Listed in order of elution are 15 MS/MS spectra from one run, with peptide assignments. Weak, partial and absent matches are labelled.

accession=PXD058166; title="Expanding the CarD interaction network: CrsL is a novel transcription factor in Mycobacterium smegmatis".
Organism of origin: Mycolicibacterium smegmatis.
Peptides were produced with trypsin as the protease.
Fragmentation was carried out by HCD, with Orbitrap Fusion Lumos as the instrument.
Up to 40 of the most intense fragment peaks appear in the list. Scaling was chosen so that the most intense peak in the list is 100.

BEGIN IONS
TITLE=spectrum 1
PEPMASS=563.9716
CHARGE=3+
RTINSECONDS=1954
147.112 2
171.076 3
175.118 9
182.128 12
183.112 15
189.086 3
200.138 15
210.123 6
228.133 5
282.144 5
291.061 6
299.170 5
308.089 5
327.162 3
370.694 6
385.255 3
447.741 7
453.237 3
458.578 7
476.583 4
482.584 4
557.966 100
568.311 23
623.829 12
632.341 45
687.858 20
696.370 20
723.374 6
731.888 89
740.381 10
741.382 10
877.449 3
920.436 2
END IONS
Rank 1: QVAQQLQYAIESRR (fairly confident)
Fragment annotation: 175.12 y1, 200.14 a2, 210.12 b2-H2O, 228.13 b2, 282.14 b3-NH3, 299.17 b3, 447.74 y7^2, 557.97 parent-H2O^3, 568.31 y9^2, 623.83 y10-NH3^2, 632.34 y10^2, 687.86 y11-NH3^2, 696.37 y11^2, 723.37 y12-NH3^2, 731.89 y12^2, 877.45 y7-NH3

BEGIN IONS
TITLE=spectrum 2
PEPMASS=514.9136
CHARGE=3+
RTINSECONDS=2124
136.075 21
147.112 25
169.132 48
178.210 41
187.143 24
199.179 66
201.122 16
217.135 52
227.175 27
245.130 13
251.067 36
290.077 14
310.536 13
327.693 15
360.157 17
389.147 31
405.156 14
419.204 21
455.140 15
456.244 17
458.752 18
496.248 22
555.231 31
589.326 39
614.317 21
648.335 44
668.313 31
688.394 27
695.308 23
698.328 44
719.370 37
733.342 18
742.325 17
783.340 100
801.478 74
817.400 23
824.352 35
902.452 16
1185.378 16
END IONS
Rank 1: FDRFEEAC[+57.0215]EVLK (confident)
Fragment annotation: 147.11 y1, 419.20 b3, 648.34 y5, 695.31 b5, 698.33 y11^2, 719.37 y6, 824.35 b6

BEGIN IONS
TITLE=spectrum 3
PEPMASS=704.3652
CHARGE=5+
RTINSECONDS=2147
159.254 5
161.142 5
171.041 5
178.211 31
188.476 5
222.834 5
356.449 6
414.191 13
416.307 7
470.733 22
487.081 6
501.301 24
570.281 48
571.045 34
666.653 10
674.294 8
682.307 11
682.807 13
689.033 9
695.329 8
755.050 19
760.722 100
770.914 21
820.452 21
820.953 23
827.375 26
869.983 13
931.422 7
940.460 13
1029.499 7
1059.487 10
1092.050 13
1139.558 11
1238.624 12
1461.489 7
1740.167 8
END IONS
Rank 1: HGIYNQNLQAVPPTGSISYINHSTSSIHPVASK (tentative)
Fragment annotation: 414.19 b7^2, 470.73 b8^2, 501.30 y5, 570.28 b10^2, 695.33 b6-H2O, 760.72 y22^3, 827.38 b7, 940.46 b8, 1092.05 y21^2, 1139.56 b10, 1238.62 b11

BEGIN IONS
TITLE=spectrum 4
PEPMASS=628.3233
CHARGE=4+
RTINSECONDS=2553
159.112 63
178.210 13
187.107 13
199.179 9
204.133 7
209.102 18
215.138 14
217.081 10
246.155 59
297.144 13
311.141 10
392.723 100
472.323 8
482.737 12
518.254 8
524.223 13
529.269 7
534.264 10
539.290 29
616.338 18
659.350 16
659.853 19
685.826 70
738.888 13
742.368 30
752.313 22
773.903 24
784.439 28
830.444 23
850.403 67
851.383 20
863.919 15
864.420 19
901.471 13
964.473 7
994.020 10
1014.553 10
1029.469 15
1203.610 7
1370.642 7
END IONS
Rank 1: HAEWPMVLAASPHIADPGRIDAR (fairly confident)
Fragment annotation: 209.10 b2, 246.16 y2, 311.14 b5^2, 392.72 y7^2, 482.74 b8^2, 518.25 b9^2, 524.22 b4, 534.26 int(PHIAD), 539.29 int(PGRID), 659.35 y12^2, 659.85 y12^2 13C, 752.31 b6, 773.90 y15^2, 784.44 y7, 830.44 y16^2, 851.38 b7, 863.92 b16^2, 864.42 b16^2 13C, 964.47 b8, 994.02 y19^2, 1203.61 y11-NH3

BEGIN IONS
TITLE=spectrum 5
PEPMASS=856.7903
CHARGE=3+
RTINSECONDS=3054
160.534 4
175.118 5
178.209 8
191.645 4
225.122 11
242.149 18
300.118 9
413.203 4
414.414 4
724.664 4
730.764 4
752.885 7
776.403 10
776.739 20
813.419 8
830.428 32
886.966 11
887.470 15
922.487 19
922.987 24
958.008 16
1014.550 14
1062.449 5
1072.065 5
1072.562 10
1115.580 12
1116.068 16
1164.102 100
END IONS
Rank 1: LQPSDLAALGVTNQRETTVVWNR (fairly confident)
Fragment annotation: 175.12 y1, 225.12 b2-NH3, 242.15 b2, 300.12 int(PSD), 413.20 int(PSDL), 776.40 y21^3, 776.74 y21^3 13C, 830.43 y14^2, 886.97 y15^2, 887.47 y15^2 13C, 922.49 y16^2, 922.99 y16^2 13C, 958.01 y17^2, 1014.55 y18^2, 1072.07 y19^2, 1072.56 y19^2 13C, 1115.58 y20^2, 1164.10 y21^2

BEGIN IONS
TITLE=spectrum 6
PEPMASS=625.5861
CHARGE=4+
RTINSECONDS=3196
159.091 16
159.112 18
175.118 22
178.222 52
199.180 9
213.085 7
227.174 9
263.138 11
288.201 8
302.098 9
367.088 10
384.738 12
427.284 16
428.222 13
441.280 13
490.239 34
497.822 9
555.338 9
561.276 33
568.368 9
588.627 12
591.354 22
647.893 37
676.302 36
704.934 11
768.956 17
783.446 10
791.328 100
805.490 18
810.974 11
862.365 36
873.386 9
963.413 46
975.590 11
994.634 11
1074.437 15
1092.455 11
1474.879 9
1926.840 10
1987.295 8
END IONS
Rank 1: RVGDKLVLISVGGIETADDAWER (confident)
Fragment annotation: 159.09 immonium W, 175.12 y1, 199.18 int(LI-CO), 227.17 int(LI), 302.10 int(ADD), 384.74 b7^2, 428.22 b4, 441.28 b8^2, 490.24 y3, 497.82 b9^2, 561.28 y4, 647.89 b13^2, 676.30 y5, 768.96 b15^2, 791.33 y6, 810.97 b16-NH3^2, 862.37 y7, 963.41 y8, 994.63 b9, 1074.44 y9-H2O, 1092.46 y9

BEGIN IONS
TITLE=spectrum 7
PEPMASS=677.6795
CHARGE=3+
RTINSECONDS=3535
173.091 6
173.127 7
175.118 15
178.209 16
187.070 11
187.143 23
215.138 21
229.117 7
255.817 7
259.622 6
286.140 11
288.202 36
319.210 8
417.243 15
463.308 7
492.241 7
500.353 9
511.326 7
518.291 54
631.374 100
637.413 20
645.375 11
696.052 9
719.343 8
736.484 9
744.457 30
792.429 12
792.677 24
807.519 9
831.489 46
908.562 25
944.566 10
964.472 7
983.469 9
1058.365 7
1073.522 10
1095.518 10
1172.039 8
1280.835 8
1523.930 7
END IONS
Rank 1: GEVEQAQDTELSILTEIR (confident)
Fragment annotation: 175.12 y1, 187.07 b2, 187.14 int(LT-CO), 215.14 int(LT), 229.12 int(EV), 286.14 b3, 288.20 y2, 417.24 y3, 518.29 y4, 631.37 y5, 744.46 y6, 831.49 y7, 944.57 y8

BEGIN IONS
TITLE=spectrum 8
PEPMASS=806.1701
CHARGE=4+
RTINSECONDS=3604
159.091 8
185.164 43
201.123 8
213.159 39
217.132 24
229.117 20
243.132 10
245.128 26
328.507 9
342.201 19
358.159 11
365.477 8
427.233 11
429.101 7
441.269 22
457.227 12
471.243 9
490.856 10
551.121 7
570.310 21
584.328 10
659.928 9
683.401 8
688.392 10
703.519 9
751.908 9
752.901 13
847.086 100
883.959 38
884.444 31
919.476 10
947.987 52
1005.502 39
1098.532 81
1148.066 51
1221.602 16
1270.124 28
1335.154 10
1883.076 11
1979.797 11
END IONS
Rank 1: VLIDLEPFVGEDGATYEFENKVTGGRIPR (fairly confident)
Fragment annotation: 185.16 a2, 201.12 int(VT), 213.16 b2, 217.13 int(PF-CO), 229.12 int(ID), 243.13 int(LE), 245.13 int(PF), 342.20 int(LID), 358.16 int(DLE), 441.27 b4, 471.24 int(IDLE), 751.91 y13^2, 847.09 y23^3, 883.96 y15^2, 919.48 y16^2, 947.99 y17^2, 1005.50 y18^2, 1098.53 y20^2, 1148.07 y21^2, 1221.60 y22^2, 1270.12 y23^2

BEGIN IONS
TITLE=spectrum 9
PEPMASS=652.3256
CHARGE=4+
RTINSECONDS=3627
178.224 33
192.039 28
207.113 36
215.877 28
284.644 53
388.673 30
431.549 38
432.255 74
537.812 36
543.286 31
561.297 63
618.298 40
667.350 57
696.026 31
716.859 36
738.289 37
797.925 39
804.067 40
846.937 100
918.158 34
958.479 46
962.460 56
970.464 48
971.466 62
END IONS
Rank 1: QRGEPVSC[+57.0215]FLLRIEDNMESIGR (fairly confident)
Fragment annotation: 284.64 b5^2, 432.26 y4, 543.29 y5-H2O, 561.30 y5, 618.30 y15^3, 667.35 b6, 716.86 y12^2, 846.94 y14^2, 970.46 y16^2

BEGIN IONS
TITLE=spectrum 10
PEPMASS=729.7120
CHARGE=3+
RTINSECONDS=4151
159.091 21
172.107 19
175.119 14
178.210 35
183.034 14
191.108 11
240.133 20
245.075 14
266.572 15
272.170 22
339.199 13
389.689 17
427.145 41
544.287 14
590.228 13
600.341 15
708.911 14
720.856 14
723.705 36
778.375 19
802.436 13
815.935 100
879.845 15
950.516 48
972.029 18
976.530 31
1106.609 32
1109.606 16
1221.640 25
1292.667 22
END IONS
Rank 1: QAEDLPAAVADGVAQFFGKPR (fairly confident)
Fragment annotation: 172.11 a2, 175.12 y1, 240.13 int(PAA), 245.08 int(ED), 272.17 y2, 339.20 int(PAAV), 427.15 b4-NH3, 723.71 parent-H2O^3, 778.38 b8-H2O, 815.94 y16^2, 950.52 y8, 1106.61 y10, 1221.64 y11, 1292.67 y12

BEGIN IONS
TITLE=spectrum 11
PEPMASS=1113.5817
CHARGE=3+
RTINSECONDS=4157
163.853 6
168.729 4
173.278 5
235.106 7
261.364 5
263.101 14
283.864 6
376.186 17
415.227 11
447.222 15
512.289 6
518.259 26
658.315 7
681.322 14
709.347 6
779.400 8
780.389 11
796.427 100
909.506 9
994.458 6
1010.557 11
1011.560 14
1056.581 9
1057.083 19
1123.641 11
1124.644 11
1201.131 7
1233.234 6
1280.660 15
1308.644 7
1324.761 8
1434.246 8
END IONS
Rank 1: DFLAAYVSASSDPETYGKLTVLTIPGQVNGPK (fairly confident)
Fragment annotation: 235.11 a2, 263.10 b2, 376.19 b3, 415.23 y4, 447.22 b4, 518.26 b5, 681.32 b6, 779.40 y8-NH3, 780.39 b7, 796.43 y8, 909.51 y9, 1010.56 y10, 1011.56 y10 13C, 1056.58 y20^2, 1057.08 y20^2 13C, 1123.64 y11, 1124.64 y11 13C, 1201.13 y23^2

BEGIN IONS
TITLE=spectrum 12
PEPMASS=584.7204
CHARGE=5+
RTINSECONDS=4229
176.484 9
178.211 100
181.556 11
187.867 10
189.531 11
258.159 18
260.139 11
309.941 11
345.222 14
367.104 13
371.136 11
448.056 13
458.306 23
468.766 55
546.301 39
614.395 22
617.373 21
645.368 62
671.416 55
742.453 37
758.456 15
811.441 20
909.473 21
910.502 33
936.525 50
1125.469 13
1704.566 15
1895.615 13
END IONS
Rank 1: RIEFVLNSADVIHGFWVPEFLFKR (tentative)
Fragment annotation: 468.77 y7^2, 546.30 b4, 617.37 a5, 645.37 b5, 758.46 b6, 936.53 y7
Probable co-eluting peptide: WVGLAGVAGVVAGGVLVAR [z=3] - 345.22 y3, 458.31 y4, 614.40 y6, 671.42 y7, 742.45 y8, 811.44 b9

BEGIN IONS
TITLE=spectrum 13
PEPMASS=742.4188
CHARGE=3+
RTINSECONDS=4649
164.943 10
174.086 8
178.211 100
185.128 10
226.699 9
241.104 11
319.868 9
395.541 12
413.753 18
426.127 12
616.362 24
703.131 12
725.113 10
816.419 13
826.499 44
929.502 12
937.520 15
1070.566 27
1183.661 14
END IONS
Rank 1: ALVNYPSALLLDEPLGALDLK (fairly confident)
Fragment annotation: 185.13 b2, 413.75 y8^2, 616.36 y6, 816.42 b8, 826.50 y8, 929.50 b9, 1070.57 y10

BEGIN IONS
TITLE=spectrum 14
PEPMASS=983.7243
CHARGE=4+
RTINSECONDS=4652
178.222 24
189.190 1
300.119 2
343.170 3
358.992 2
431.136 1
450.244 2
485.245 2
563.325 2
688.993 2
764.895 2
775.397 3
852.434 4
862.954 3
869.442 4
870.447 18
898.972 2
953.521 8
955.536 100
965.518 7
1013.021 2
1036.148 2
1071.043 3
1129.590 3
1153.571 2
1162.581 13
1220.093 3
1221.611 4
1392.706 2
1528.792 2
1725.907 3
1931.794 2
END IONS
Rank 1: LDDAELSTAFDAMLDPSDSAAAPVHAVATTEQQLFQR (tentative)
Fragment annotation: 450.24 y3, 563.33 y4, 764.90 y13^2, 775.40 y22^3, 862.95 y15^2, 1013.02 y19^2, 1153.57 y22-H2O^2, 1162.58 y22^2, 1220.09 y23^2, 1221.61 y10, 1528.79 y13

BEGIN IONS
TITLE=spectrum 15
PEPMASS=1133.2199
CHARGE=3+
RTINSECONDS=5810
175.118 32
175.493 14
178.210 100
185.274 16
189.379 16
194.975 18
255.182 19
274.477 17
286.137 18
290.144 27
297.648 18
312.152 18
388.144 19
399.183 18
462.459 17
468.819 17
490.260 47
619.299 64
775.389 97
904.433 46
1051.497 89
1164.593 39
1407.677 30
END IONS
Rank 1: SGNEFLFQQLAAQNVETINELFEGVETVDR (fairly confident)
Fragment annotation: 175.12 y1, 286.14 int(EGV), 290.14 y2, 388.14 b4, 490.26 y4, 619.30 y5, 775.39 y7, 904.43 y8, 1164.59 y10, 1407.68 y12